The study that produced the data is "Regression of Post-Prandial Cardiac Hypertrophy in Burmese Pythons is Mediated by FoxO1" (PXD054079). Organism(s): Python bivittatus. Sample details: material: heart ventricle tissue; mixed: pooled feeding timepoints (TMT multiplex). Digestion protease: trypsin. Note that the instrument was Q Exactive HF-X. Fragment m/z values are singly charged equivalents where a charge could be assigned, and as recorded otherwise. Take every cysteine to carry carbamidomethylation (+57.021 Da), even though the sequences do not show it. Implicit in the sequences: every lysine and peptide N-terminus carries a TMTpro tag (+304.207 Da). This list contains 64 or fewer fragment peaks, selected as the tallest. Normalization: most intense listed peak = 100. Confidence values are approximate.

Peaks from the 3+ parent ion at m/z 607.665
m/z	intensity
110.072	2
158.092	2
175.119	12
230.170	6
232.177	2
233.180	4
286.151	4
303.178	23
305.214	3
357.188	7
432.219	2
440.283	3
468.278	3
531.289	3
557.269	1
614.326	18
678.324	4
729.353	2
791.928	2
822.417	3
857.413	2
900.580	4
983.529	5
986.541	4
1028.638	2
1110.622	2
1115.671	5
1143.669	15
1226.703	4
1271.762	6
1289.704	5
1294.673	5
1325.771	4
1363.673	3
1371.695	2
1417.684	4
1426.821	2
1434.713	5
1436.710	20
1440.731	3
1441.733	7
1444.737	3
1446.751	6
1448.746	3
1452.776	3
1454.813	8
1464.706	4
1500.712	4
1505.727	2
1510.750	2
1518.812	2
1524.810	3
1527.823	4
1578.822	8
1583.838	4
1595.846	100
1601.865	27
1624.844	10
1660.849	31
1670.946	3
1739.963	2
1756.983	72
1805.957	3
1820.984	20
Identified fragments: 158.092 (y1-17); 175.119 (y1); 286.151 (y2-17); 303.178 (y2); 305.214 (cleaved tag); 432.219 (y3); 440.283 (a1); 468.278 (b1); 531.289 (y4); 614.326 (y5-64); 678.324 (y5); 729.353 (y6-64); 857.413 (y7-64); 900.580 (b2); 1028.638 (b3); 1115.671 (a4); 1143.669 (b4); 1226.703 (b5-64); 1325.771 (b6-64); 1454.813 (b7-64); 1518.812 (b7); 1820.984 (p)
Proposed peptide: YKQDM(ox)VEQR
ID confidence: 0.90
Other possibilities: none in contention
Elemental formula: C66[13C]14H131N17[15N]4O24S; Monoisotopic mass: 1819.9748 Da; Matched intensity: 27%; Bonds covered: 8 of 8; Protein: Large ribosomal subunit protein mL39 (MRPL39, A0A9F2RC17); Protein positions: 227-235; Precursor neutral mass: 1819.973 Da; Stretches of unproven order: none